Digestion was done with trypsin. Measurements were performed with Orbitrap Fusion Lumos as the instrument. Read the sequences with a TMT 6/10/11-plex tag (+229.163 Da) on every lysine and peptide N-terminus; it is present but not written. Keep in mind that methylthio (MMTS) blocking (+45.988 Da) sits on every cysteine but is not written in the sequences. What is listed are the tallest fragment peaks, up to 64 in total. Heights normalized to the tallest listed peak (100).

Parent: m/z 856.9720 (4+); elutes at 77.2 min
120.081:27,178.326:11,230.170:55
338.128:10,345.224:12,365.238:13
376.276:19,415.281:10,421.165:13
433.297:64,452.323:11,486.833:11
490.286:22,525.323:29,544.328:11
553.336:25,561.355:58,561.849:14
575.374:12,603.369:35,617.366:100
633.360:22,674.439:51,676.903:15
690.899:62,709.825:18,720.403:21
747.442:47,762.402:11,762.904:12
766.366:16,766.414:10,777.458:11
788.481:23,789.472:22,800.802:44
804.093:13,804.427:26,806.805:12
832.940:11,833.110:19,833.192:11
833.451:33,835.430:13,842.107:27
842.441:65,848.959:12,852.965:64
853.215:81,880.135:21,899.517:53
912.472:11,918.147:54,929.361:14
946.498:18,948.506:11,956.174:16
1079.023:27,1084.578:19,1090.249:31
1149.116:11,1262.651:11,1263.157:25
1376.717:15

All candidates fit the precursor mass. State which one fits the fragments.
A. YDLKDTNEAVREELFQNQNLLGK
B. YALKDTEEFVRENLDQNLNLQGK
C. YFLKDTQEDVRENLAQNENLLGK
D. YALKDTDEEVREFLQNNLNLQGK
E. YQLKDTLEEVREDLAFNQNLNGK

Answer: D
A count of matched b and y ions gives 6 for A, 9 for B, 2 for C, 12 for D and 2 for E.

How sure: very high, 99%
What each peak is: 120.081: imm F, 230.170: intact tag, 365.238: a1, 376.276: y1, 433.297: y2, 525.323: b5^2, 544.328: y3-NH3, 561.355: y3, 633.360: b7^2, 674.439: y4, 762.402: b9^2, 762.904: b9^2 isotope, 788.481: y5, 804.093: b16^3, 804.427: b16^3 isotope, 842.107: b17^3, 842.441: b17^3 isotope, 1084.578: b14^2, 1262.651: b17^2, 1263.157: b17^2 isotope